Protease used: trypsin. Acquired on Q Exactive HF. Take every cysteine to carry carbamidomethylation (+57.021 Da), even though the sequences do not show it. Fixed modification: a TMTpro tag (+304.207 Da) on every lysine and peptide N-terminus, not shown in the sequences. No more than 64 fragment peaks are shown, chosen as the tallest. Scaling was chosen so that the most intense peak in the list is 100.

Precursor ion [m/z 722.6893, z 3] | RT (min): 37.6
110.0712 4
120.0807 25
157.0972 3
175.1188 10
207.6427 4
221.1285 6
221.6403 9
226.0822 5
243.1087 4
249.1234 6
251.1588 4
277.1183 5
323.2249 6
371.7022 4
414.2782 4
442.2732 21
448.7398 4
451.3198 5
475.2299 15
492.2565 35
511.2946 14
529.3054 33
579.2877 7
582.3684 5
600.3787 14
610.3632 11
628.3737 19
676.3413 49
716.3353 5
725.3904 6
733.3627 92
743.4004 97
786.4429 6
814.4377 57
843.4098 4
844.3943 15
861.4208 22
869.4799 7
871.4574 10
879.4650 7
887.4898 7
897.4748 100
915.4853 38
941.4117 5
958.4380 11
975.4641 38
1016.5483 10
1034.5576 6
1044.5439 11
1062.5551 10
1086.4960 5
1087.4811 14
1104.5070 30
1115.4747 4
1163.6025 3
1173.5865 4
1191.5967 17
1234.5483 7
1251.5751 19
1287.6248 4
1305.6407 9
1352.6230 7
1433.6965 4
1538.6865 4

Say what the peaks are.
175.1188 y1; 492.2565 y4; 579.2877 y5; 676.3413 y6; 733.3627 y7; 861.4208 y8; 975.4641 y9; 1104.5070 y10; 1251.5751 y11; 1352.6230 y12; 1538.6865 y14; 442.2732 b1; 221.6403 b1++; 529.3054 b2; 628.3737 b3; 743.4004 b4; 814.4377 b5; 915.4853 b6; 1062.5551 b7; 1191.5967 b8; 1305.6407 b9; 1433.6965 b10; 475.2299 y4-NH3; 716.3353 y7-NH3; 843.4098 y8-H2O; 844.3943 y8-NH3; 958.4380 y9-NH3; 1086.4960 y10-H2O; 1087.4811 y10-NH3; 1234.5483 y11-NH3; 511.2946 b2-H2O; 610.3632 b3-H2O; 725.3904 b4-H2O; 897.4748 b6-H2O; 1044.5439 b7-H2O; 1173.5865 b8-H2O; 1287.6248 b9-H2O; 414.2782 a1; 600.3787 a3; 786.4429 a5; 887.4898 a6; 1034.5576 a7; 1163.6025 a8; 221.1285 internal TF-CO; 243.1087 internal NQ; 249.1234 internal TF; 277.1183 internal FE; 110.0712 imm H; 120.0807 imm F

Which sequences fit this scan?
{"HSVDATFENQGPSPGYR": 0.99}